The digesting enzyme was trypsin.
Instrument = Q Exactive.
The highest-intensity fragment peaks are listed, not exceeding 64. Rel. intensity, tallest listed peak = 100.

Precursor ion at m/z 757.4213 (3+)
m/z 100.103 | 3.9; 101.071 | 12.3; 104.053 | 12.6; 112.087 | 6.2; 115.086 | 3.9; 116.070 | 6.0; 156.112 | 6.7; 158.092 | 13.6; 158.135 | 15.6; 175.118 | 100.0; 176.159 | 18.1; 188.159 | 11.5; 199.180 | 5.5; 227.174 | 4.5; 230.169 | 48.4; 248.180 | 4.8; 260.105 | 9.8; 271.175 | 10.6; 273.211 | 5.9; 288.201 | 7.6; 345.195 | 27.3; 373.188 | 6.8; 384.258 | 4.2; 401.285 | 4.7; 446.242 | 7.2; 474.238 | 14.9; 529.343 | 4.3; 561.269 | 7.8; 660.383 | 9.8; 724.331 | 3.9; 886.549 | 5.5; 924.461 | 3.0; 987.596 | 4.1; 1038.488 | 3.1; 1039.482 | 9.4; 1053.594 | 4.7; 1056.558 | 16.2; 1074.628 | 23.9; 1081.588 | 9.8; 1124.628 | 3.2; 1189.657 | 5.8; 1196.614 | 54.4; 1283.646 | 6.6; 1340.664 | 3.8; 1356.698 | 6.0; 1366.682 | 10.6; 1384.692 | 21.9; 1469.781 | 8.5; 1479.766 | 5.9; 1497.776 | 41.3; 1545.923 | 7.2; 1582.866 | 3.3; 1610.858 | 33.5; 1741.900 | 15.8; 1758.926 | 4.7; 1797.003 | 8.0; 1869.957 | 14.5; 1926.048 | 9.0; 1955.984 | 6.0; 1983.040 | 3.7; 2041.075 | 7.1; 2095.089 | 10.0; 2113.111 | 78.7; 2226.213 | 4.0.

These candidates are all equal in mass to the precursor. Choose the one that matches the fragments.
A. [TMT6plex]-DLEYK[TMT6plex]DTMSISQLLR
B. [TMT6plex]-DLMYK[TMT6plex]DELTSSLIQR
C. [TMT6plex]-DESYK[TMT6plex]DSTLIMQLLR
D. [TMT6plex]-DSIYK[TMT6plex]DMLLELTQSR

C, which is [TMT6plex]-DESYK[TMT6plex]DSTLIMQLLR.

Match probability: 99%
Fragment matches: 175.118: y1 +R | 288.201: y2 +L | 401.285: y3 +L | 529.343: y4 +Q | 660.383: y5 +M | 886.549: y7 +LI | 987.596: y8 +T | 1074.628: y9 +S | 1189.657: y10 +D | 1797.003: y13 +SYK[TMT6plex] | 1926.048: y14 +E | 345.195: b1 +[TMT6plex]-D | 474.238: b2 +E | 561.269: b3 +S | 724.331: b4 +Y | 1081.588: b5 +K[TMT6plex] | 1196.614: b6 +D | 1283.646: b7 +S | 1384.692: b8 +T | 1497.776: b9 +L | 1610.858: b10 +I | 1741.900: b11 +M | 1869.957: b12 +Q | 1983.040: b13 +L | 158.092: y1-NH3 | 271.175: y2-NH3 | 384.258: y3-NH3 | 1366.682: b8-H2O | 1479.766: b9-H2O | 446.242: a2 | 1053.594: a5 | 1356.698: a8 | 1469.781: a9 | 1582.866: a10 | 199.180: int(LI-CO) | 227.174: int(LI) | 260.105: int(MQ) | 373.188: int(IMQ) | 101.071: immonium Q | 104.053: immonium M | 112.087: immonium R-NH3 | 230.169: cleaved tag